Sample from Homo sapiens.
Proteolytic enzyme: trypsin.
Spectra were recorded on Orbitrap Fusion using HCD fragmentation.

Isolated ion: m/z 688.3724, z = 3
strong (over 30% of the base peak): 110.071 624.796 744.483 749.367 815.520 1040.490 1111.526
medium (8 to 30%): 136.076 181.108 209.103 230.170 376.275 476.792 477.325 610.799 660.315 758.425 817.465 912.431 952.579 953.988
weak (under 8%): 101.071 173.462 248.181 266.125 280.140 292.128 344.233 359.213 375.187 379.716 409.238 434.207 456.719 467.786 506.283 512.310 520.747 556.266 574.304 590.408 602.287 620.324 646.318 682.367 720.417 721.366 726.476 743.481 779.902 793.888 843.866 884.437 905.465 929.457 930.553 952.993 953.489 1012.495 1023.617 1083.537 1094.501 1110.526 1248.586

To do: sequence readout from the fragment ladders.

The uncharged mass of the precursor at m/z 688.3724 (3+) is 2062.095 Da.

y ions, from the C-terminus, starting at water plus a proton (19.018):
y1 376.275: +357.257 = K(+229.16)
y2 477.325: +101.050 = T
y3 590.408: +113.083 = L/I
y5 744.483: +154.075 = a gap (could be G + P, in either order)
y6 815.520: +71.037 = A
y7 952.579: +137.059 = H
y8 1023.617: +71.038 = A
Between the last y ion and the whole peptide (MH+): 1039.49 = an open gap

b ladder (N-terminus first), start = proton (1.007):
b1 359.213: +358.206 = E with the terminal +229.16
b2 506.283: +147.070 = F
b3 620.324: +114.041 = N
b4 749.367: +129.043 = E
b5 912.431: +163.064 = Y
b6 1040.490: +128.059 = Q
b7 1111.526: +71.036 = A
b8 1248.586: +137.060 = H

So far the sequence reads (+229.16)-EFNEYQAHA<gap 154.075>LTK(+229.16), with masses in place of the unread parts. L is written for L/I.

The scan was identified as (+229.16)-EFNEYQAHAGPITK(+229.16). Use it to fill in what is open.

GP weighs 154.074, for the gap of 154.075.
Its calculated mass is 2062.089 Da, and the precursor gives 2062.095.

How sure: confident
Peak identities: 376.275 -> y1, 477.325 -> y2, 590.408 -> y3, 344.233 -> y4^2, 744.483 -> y5, 815.520 -> y6, 952.579 -> y7, 476.792 -> y7^2, 1023.617 -> y8, 512.310 -> y8^2, 359.213 -> b1, 506.283 -> b2, 620.324 -> b3, 749.367 -> b4, 912.431 -> b5, 1040.490 -> b6, 1111.526 -> b7, 1248.586 -> b8, 624.796 -> b8^2, 660.315 -> b9^2, 793.888 -> b12^2, 726.476 -> y5-18, 467.786 -> y7-18^2, 1094.501 -> b7-17, 884.437 -> a5, 1012.495 -> a6, 1083.537 -> a7, 682.367 -> precursor-18^3, 181.108 -> internal AH-28, 209.103 -> internal AH, 266.125 -> internal HAG, 280.140 -> internal AHA, 292.128 -> internal YQ, 101.071 -> immonium Q, 110.071 -> immonium H, 136.076 -> immonium Y, 230.170 -> tag ion
Likely also present: (+229.16)-AASDIAM(+15.99)TELPPTHPIR/3 at m/z 689.04, with 574.304 -> b4, 720.417 -> y6, 758.425 -> b6, 817.465 -> y7, 905.465 -> b7, 930.553 -> y8